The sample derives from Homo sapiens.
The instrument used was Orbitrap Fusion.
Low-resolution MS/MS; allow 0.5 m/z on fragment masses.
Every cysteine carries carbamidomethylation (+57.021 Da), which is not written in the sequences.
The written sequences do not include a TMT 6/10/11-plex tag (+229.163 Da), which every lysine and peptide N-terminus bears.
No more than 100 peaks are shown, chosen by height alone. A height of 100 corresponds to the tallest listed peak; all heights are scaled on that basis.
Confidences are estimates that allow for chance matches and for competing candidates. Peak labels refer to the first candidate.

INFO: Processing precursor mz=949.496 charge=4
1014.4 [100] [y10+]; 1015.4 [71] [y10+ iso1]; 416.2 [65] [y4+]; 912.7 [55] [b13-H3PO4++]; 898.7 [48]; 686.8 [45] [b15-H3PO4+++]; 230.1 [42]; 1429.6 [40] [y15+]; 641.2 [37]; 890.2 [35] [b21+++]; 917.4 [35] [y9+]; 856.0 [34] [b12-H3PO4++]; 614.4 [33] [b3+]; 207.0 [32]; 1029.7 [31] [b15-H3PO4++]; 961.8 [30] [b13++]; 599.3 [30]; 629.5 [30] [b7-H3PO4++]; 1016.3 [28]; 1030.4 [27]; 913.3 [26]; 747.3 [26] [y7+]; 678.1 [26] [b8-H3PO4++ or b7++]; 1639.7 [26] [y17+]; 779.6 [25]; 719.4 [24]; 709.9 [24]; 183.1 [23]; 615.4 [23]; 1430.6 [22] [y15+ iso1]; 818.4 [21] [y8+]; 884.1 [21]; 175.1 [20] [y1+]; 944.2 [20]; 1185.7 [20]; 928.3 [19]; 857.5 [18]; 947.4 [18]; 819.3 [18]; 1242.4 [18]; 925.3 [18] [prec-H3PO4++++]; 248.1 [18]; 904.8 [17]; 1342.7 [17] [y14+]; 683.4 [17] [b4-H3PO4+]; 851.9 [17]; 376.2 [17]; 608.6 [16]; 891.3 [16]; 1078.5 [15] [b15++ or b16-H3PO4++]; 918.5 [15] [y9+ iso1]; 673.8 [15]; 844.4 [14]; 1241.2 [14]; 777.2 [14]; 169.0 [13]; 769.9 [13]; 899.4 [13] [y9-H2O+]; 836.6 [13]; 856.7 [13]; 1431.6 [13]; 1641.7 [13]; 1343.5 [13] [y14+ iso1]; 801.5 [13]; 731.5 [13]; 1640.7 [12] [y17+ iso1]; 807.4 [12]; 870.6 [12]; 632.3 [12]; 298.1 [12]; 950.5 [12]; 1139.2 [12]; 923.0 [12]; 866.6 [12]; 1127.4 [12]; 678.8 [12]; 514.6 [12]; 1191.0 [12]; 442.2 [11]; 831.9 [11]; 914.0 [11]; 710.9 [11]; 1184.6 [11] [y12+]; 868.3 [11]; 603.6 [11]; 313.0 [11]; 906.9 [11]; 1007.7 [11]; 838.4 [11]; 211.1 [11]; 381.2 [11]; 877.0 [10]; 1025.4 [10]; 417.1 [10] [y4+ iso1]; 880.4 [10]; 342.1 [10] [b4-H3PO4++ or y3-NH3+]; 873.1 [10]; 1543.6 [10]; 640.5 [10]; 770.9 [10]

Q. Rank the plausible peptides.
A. RLDS(+79.97)CGKPGELGLPHPLSTGGLPVASEDGALR
Estimated confidence: high

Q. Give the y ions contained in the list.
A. y1, y4, y7, y8, y9, y10, y12, y14, y15 and y17.

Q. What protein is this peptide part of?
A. Solute carrier family 41 member 3 (SLC41A3, Q96GZ6), residues 10 to 41.

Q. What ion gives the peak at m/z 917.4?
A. mz=917.4; ion=y9+; description=the last 9 residues (VASEDGALR), charge 1+